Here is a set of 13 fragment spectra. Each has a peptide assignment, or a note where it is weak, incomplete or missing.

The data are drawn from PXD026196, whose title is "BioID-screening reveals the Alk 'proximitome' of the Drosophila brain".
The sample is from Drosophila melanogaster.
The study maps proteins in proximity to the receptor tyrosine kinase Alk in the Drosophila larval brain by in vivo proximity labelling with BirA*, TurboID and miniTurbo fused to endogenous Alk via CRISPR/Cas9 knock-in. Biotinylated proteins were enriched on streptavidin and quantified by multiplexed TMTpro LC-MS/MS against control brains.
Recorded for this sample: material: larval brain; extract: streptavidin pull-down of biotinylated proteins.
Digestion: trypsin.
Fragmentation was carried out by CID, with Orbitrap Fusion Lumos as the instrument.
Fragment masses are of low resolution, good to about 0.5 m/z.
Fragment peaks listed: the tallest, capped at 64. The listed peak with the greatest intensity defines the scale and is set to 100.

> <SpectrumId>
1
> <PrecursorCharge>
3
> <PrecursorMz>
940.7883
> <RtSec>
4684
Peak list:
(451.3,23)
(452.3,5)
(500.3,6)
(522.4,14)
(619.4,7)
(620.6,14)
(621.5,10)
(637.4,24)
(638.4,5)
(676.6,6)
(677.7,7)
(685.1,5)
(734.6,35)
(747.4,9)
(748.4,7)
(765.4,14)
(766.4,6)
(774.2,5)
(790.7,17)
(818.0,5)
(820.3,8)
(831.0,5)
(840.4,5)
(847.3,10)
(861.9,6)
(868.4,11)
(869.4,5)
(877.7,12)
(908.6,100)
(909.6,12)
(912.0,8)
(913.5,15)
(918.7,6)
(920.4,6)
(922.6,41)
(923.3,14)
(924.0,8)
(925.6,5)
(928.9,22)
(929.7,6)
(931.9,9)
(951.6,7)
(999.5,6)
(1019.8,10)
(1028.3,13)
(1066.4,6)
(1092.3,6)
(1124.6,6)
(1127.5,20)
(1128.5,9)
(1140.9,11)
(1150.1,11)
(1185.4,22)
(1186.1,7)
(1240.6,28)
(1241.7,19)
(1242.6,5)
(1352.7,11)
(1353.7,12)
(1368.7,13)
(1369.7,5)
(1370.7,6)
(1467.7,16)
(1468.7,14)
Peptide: [TMTpro]-FDGEDMQIQVDNGDWQDAK[TMTpro] via the M+1 peak - 75%; alternatively [TMTpro]-FDGEDMQIQVDN[Deamidated]GDWQDAK[TMTpro] - 10%
Deamidation and a 13C precursor both add about 1 Da.
Assignments (top candidate):
- y1, 451.3
- y2, 522.4
- y3, 637.4
- y3 isotope, 638.4
- b9 2+, 685.1
- b10 2+, 734.6
- y4-H2O, 747.4
- y4, 765.4
- y4 isotope, 766.4
- y11 2+, 790.7
- y12 2+, 847.3
- b5, 868.4
- b5 isotope, 869.4
- b13 2+, 877.7
- y5, 951.6
- b6, 999.5
- b15 2+, 1028.3
- b7, 1127.5
- b7 isotope, 1128.5
- b18 2+, 1185.4
- b8, 1240.6
- b8 isotope, 1241.7
- y9, 1352.7
- y9 isotope, 1353.7
- b9, 1368.7
- b9 isotope, 1369.7
- b10, 1467.7
- b10 isotope, 1468.7

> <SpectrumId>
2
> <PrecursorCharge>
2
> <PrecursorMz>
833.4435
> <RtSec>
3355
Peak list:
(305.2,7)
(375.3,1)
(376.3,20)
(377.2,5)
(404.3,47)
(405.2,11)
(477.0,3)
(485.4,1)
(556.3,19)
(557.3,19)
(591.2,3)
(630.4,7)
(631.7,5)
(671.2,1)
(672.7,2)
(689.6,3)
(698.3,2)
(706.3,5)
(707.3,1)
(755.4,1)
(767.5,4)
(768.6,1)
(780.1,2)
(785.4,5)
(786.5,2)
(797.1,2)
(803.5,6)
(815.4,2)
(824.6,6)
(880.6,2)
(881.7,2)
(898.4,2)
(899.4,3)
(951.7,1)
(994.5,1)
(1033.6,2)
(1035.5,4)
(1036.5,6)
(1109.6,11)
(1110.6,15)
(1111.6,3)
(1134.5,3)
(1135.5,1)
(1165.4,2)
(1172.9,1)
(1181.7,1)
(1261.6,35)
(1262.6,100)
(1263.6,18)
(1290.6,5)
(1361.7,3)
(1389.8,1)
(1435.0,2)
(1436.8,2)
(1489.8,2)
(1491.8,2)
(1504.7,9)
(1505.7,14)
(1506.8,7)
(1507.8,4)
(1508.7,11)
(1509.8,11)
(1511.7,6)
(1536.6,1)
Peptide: [TMTpro]-VPEHLNDAYFR via the M+1 peak - 95%
Theoretical neutral mass: 1663.8643 Da
Assignments:
- y2-NH3, 305.2
- a1, 376.3
- b1, 404.3
- b1 isotope, 405.2
- y4, 556.3
- b3, 630.4
- y6, 785.4
- y6 isotope, 786.5
- b5, 880.6
- y7, 898.4
- y8, 1035.5
- b7, 1109.6
- y10, 1261.6

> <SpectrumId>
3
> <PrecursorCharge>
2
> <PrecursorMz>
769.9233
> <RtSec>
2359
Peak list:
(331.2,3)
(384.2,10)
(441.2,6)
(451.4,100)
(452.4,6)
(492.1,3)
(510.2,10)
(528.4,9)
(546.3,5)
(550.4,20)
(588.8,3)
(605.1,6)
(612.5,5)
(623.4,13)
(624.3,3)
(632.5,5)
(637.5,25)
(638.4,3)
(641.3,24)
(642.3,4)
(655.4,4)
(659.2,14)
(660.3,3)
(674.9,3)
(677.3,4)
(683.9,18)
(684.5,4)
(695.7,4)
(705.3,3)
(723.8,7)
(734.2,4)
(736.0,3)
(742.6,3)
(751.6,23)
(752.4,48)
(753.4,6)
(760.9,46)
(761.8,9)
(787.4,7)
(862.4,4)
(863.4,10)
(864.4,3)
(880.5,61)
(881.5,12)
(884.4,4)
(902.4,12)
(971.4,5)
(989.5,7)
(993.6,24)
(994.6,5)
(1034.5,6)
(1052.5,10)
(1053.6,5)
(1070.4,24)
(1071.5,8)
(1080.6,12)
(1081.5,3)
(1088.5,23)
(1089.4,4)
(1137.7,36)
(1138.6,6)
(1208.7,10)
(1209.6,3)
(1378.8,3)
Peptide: TAGTAGSIQDSVK[TMTpro] - 99%
Theoretical neutral mass: 1537.8272 Da | Mass error: +3.1 ppm
Assignments:
- b4, 331.2
- b5-H2O, 384.2
- b6-H2O, 441.2
- y1, 451.4
- y1 isotope, 452.4
- b7-H2O, 528.4
- b7, 546.3
- y2, 550.4
- y3, 637.5
- y3 isotope, 638.4
- b8-H2O, 641.3
- b8-H2O isotope, 642.3
- y10 2+, 655.4
- b8, 659.2
- b8 isotope, 660.3
- y11 2+, 683.9
- y4, 752.4
- y4 isotope, 753.4
- precursor-H2O 2+, 760.9
- b9, 787.4
- y5-H2O, 862.4
- y5-NH3, 863.4
- y5-NH3 isotope, 864.4
- y5, 880.5
- y5 isotope, 881.5
- b10-H2O, 884.4
- b10, 902.4
- b11-H2O, 971.4
- b11, 989.5
- y6, 993.6
- y6 isotope, 994.6
- b12-H2O, 1070.4
- y7, 1080.6
- y7 isotope, 1081.5
- b12, 1088.5
- b12 isotope, 1089.4
- y8, 1137.7
- y8 isotope, 1138.6
- y9, 1208.7
- y9 isotope, 1209.6

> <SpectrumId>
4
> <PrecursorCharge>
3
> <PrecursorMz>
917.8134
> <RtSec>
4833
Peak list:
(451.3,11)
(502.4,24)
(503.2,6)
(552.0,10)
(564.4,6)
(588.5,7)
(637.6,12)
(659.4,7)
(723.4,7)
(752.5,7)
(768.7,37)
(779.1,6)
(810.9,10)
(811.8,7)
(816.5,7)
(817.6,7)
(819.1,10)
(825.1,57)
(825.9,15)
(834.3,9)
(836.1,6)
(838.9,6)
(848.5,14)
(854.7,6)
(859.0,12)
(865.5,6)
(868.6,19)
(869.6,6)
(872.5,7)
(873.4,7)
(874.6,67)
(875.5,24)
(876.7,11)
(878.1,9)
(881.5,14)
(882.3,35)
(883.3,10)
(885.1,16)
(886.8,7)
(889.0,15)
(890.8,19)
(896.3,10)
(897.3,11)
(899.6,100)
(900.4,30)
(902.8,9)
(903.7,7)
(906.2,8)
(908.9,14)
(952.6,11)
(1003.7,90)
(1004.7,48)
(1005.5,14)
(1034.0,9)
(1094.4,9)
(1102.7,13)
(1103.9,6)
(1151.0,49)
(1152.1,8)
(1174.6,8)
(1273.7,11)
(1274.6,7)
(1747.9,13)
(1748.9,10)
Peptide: [TMTpro]-DNQADPNDVDM[Oxidation]IVPLDNLK[TMTpro] via the M+1 peak - 90%; alternatively [TMTpro]-DNQADPN[Deamidated]DVDM[Oxidation]IVPLDNLK[TMTpro] - 5%
Deamidation and a 13C precursor both add about 1 Da.
Theoretical neutral mass: 2749.4090 Da
Assignments (top candidate):
- y1, 451.3
- y6 2+, 502.4
- y7 2+, 552.0
- y2, 564.4
- b9 2+, 637.6
- b11 2+, 768.7
- b12 2+, 825.1
- b5, 848.5
- b13-H2O 2+, 865.5
- b13 2+, 874.6
- y6, 1003.7
- y6 isotope, 1004.7
- b17 2+, 1094.4
- y7, 1102.7
- b18 2+, 1151.0
- b8, 1174.6
- b9, 1273.7
- b9 isotope, 1274.6
- b13, 1747.9
- b13 isotope, 1748.9

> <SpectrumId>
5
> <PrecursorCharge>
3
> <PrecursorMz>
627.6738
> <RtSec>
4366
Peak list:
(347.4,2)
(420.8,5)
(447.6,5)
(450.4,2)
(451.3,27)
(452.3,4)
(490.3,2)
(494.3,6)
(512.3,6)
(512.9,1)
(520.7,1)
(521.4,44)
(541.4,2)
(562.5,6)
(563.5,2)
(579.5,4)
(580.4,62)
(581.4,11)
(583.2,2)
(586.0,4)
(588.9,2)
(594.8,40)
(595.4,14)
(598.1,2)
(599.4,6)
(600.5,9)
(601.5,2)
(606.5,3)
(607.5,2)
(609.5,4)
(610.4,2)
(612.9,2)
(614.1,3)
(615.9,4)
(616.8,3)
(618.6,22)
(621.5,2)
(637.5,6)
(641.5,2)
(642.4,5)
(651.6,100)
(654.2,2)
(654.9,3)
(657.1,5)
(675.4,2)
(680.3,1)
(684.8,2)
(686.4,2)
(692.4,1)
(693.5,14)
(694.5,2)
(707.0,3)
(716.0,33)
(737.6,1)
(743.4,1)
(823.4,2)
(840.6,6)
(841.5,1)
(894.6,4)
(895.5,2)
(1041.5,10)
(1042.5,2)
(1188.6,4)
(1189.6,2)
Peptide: not identified

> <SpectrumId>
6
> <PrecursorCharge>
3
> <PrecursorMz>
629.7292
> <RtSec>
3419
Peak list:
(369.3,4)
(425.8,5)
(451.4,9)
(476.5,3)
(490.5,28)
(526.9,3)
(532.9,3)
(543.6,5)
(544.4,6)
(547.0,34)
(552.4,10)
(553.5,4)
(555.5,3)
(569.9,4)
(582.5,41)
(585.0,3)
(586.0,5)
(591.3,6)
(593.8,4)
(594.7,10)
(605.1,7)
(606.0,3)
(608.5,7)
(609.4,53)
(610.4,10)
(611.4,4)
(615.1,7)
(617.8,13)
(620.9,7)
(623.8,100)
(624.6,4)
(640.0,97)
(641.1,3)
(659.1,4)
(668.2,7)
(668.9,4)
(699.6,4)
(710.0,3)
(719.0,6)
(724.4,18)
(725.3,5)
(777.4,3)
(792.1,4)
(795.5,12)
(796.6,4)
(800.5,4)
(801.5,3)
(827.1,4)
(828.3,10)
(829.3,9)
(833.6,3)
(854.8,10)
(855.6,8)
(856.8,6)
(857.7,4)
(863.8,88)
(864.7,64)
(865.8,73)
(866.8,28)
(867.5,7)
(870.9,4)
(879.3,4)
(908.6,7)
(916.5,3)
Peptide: [TMTpro]-K[TMTpro]LEIAN[Deamidated]GTK[TMTpro] - 99%
Theoretical neutral mass: 1886.1658 Da | Mass error: -0.0 ppm
Assignments:
- y1, 451.4
- b3 2+, 490.5
- b4 2+, 547.0
- y2, 552.4
- y2 isotope, 553.5
- b5 2+, 582.5
- y3, 609.4
- y3 isotope, 610.4
- precursor-H2O 3+, 623.8
- b6 2+, 640.0
- y4, 724.4
- y4 isotope, 725.3
- y5, 795.5
- y5 isotope, 796.6
- b2-NH3, 833.6
- y6, 908.6

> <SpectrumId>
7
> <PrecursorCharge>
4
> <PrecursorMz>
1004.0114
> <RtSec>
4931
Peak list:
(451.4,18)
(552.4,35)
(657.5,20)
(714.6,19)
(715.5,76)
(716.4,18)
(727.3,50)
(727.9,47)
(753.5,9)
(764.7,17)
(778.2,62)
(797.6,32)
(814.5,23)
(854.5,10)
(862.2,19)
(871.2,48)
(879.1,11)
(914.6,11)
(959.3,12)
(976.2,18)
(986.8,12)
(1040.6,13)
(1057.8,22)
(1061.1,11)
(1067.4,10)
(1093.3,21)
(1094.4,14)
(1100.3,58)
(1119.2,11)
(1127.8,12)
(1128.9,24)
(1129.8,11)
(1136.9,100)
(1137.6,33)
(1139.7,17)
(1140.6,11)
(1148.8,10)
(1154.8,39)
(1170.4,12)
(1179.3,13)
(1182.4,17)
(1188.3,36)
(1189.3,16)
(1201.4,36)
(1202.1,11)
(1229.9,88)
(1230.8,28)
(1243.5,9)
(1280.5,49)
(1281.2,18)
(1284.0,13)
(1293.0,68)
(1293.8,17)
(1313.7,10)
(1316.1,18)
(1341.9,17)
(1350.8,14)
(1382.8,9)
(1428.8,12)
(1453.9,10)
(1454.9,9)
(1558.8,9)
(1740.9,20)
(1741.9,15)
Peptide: [TMTpro]-IYTATGEVDQATGEPLYAATQVDPESGEVYTK[TMTpro] via the M+1 peak - 40%; alternatively [TMTpro]-IYTATGEVDQ[Deamidated]ATGEPLYAATQVDPESGEVYTK[TMTpro] - 20%; alternatively [TMTpro]-IYTATGEVDQATGEPLYAATQ[Deamidated]VDPESGEVYTK[TMTpro] - 15%
Assignments (top candidate):
- y1, 451.4
- y2, 552.4
- y9 2+, 657.5
- y3, 715.5
- y3 isotope, 716.4
- b4, 753.5
- y11 2+, 764.7
- y4, 814.5
- b5, 854.5
- y13 2+, 879.1
- y14 2+, 914.6
- b16 2+, 976.2
- b7, 1040.6
- b17 2+, 1057.8
- b18 2+, 1093.3
- b19 2+, 1128.9
- y18 2+, 1136.9
- b8, 1139.7
- b8 isotope, 1140.6
- b20 2+, 1179.3
- y19 2+, 1201.4
- y20 2+, 1229.9
- b21 2+, 1243.5
- y21 2+, 1280.5
- b22-H2O 2+, 1284.0
- b22 2+, 1293.0
- y9, 1313.7
- y22 2+, 1316.1
- b10, 1382.8
- y10, 1428.8
- b11, 1453.9
- b11 isotope, 1454.9
- b14, 1740.9
- b14 isotope, 1741.9

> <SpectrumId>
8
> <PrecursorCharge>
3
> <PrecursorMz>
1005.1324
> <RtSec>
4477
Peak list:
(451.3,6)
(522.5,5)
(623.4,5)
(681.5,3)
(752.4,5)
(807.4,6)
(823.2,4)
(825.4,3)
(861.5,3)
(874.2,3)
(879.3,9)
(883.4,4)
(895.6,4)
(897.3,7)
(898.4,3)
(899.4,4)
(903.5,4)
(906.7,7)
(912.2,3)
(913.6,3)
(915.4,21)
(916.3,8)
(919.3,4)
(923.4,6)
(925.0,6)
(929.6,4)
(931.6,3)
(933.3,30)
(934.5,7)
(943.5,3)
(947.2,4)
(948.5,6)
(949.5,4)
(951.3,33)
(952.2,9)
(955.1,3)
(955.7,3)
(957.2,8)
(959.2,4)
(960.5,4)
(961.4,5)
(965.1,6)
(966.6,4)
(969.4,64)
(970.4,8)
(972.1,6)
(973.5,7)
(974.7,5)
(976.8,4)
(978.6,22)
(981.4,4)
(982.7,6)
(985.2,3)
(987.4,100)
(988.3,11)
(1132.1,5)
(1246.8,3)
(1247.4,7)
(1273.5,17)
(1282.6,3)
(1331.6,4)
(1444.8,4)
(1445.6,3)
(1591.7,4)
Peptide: [TMTpro]-AYDGM[Oxidation]DNDELFEDDDPVETAK[TMTpro] - 90%
Theoretical neutral mass: 3012.3679 Da | Mass error: +2.5 ppm
Assignments:
- y1, 451.3
- y2, 522.5
- y3, 623.4
- y4, 752.4
- y13 2+, 906.7
- y6, 948.5
- y6 isotope, 949.5
- b6, 973.5
- b6 isotope, 974.7
- b9, 1331.6
- b10, 1444.8
- b10 isotope, 1445.6
- b11, 1591.7

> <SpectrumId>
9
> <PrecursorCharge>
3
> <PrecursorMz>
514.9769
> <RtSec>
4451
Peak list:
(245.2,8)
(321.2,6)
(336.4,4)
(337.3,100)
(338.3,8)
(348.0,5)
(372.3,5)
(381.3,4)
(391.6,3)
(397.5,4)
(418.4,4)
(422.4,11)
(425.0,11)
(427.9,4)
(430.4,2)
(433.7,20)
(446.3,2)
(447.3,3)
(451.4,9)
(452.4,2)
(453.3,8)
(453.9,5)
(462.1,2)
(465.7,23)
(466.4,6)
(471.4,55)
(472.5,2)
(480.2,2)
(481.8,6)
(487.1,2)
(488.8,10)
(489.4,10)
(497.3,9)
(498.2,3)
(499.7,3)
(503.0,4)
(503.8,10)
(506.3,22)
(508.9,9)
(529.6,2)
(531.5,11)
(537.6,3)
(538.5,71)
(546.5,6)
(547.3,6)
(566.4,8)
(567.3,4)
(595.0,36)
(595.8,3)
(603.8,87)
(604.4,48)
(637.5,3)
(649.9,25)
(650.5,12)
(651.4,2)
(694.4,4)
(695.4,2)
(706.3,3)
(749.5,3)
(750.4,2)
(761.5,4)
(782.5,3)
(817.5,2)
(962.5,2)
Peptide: [TMTpro]-IPSFVGADK[TMTpro] via the M+1 peak - 55%
Assignments:
- y4 2+, 348.0
- y5 2+, 397.5
- b1, 418.4
- b5 2+, 425.0
- y1, 451.4
- y1 isotope, 452.4
- b6 2+, 453.3
- b7 2+, 488.8
- b2-H2O, 497.3
- b2-H2O isotope, 498.2
- precursor-H2O 3+, 508.9
- y2, 566.4
- y2 isotope, 567.3
- y3, 637.5
- y4, 694.4
- y4 isotope, 695.4
- b4, 749.5

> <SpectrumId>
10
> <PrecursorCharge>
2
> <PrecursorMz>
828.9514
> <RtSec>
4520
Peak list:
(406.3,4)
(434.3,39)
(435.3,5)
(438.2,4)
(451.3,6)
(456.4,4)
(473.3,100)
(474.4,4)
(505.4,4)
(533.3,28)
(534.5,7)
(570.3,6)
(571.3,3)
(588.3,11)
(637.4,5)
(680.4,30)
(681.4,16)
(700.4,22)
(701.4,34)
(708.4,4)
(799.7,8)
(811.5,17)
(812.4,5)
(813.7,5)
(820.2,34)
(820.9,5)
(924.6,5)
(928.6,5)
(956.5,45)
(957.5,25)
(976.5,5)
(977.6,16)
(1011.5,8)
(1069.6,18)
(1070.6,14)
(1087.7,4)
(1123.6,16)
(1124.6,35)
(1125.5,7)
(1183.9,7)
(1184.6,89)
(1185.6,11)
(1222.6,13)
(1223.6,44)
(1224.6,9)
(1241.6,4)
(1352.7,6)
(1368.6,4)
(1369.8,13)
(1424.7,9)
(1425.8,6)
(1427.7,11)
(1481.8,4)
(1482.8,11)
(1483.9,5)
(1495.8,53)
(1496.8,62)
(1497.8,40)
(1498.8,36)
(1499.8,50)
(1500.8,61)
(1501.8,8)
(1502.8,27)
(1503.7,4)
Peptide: [TMTpro]-EVFFELN[Deamidated]GQLR - 99%
Theoretical neutral mass: 1655.8844 Da | Mass error: +2.3 ppm
Assignments:
- a1, 406.3
- b1, 434.3
- b1 isotope, 435.3
- y4-NH3, 456.4
- y4, 473.3
- y4 isotope, 474.4
- a2, 505.4
- b2, 533.3
- b2 isotope, 534.5
- y5-H2O, 570.3
- y5, 588.3
- b3, 680.4
- b3 isotope, 681.4
- y6, 701.4
- precursor-H2O 2+, 820.2
- a5, 928.6
- b5, 956.5
- b5 isotope, 957.5
- y8, 977.6
- b6, 1069.6
- b6 isotope, 1070.6
- y9, 1124.6
- y9 isotope, 1125.5
- b7, 1184.6
- b7 isotope, 1185.6
- y10, 1223.6
- b8, 1241.6
- b9-NH3, 1352.7
- b9, 1369.8
- b10, 1482.8
- b10 isotope, 1483.9

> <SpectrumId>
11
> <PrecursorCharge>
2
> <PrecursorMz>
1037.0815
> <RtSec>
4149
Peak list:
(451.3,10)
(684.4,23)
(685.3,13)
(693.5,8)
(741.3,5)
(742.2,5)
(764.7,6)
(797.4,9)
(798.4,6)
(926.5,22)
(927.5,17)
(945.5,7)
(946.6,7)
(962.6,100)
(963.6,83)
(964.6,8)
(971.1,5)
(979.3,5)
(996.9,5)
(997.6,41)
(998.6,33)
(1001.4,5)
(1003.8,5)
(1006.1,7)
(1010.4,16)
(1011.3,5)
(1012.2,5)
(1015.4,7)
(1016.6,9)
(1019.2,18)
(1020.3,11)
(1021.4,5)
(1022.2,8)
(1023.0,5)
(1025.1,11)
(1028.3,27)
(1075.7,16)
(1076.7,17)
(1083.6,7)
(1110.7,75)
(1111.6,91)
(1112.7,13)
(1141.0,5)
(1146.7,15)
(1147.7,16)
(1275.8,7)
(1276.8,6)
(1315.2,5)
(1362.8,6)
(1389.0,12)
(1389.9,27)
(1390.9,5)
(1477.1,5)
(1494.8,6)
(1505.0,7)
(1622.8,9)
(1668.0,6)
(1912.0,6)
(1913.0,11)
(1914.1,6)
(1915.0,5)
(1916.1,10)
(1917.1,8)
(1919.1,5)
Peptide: [TMTpro]-TYDLEALPTANQK[TMTpro] via the M+1 peak - 50%; alternatively [TMTpro]-TYDLEALPTAN[Deamidated]QK[TMTpro] - 45%
Deamidation and a 13C precursor both add about 1 Da.
Assignments (top candidate):
- y1, 451.3
- b3, 684.4
- b3 isotope, 685.3
- y3, 693.5
- y4, 764.7
- b4, 797.4
- b5, 926.5
- y6-NH3, 945.5
- y6, 962.6
- b6, 997.6
- precursor-NH3 2+, 1028.3
- y7, 1075.7
- b7, 1110.7
- y8, 1146.7
- y9, 1275.8
- y9 isotope, 1276.8
- y10, 1389.0

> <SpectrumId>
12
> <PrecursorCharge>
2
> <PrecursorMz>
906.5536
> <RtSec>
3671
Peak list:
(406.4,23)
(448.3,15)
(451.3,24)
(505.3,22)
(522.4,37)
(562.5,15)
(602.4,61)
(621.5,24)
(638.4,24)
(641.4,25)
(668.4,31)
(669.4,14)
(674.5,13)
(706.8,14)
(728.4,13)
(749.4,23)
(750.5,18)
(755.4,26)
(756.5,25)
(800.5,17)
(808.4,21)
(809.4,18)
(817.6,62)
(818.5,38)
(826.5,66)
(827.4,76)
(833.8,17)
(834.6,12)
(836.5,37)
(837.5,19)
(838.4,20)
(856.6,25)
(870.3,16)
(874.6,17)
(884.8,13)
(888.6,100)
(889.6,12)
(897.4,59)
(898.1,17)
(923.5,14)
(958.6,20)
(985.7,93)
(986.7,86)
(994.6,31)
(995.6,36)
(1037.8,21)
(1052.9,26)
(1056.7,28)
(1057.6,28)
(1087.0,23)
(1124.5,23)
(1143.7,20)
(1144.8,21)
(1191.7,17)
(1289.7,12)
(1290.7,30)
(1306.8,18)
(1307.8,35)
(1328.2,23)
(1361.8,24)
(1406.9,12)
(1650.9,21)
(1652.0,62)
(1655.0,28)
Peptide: [TMTpro]-TVYSAPAPVVAK[TMTpro] via the M+1 peak - 99%
Theoretical neutral mass: 1810.0850 Da
Assignments:
- b1, 406.4
- y1, 451.3
- b2, 505.3
- y2, 522.4
- y3, 621.5
- b3, 668.4
- b3 isotope, 669.4
- b4, 755.4
- y5-NH3, 800.5
- b5-H2O, 808.4
- y5, 817.6
- y5 isotope, 818.5
- b5, 826.5
- y6, 888.6
- y6 isotope, 889.6
- precursor-H2O 2+, 897.4
- b6, 923.5
- y7, 985.7
- b7, 994.6
- y8, 1056.7
- y9, 1143.7
- b10, 1289.7
- y10, 1306.8

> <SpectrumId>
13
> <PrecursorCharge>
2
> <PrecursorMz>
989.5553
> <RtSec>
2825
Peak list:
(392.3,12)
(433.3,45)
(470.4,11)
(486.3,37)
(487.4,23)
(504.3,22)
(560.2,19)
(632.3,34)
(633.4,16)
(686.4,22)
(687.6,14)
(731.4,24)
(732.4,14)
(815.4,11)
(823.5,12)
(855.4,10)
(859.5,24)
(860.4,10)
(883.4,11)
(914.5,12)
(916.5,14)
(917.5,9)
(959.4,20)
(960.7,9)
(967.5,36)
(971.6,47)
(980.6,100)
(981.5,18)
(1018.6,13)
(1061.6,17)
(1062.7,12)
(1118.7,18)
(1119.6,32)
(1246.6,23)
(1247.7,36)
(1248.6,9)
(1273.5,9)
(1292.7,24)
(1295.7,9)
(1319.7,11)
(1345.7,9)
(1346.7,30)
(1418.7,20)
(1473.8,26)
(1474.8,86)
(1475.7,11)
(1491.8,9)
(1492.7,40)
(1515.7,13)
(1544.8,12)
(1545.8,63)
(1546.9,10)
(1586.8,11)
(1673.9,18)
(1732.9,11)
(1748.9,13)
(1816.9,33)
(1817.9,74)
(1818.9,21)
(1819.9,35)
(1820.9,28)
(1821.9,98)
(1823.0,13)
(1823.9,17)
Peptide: [TMTpro]-QAQVQTTTETVPITR via the M+1 peak - 98%
Theoretical neutral mass: 1976.0863 Da
Assignments:
- b1, 433.3
- y4, 486.3
- b2, 504.3
- b3, 632.3
- b3 isotope, 633.4
- y6, 686.4
- b4, 731.4
- b4 isotope, 732.4
- y7, 815.4
- b5, 859.5
- b5 isotope, 860.4
- y8, 916.5
- y8 isotope, 917.5
- b7, 1061.6
- b7 isotope, 1062.7
- y10, 1118.7
- y11, 1246.6
- y12, 1345.7
- y13, 1473.8
- b11-NH3, 1474.8
- b11-NH3 isotope, 1475.7
- b11, 1491.8
- y14, 1544.8
- a13, 1673.9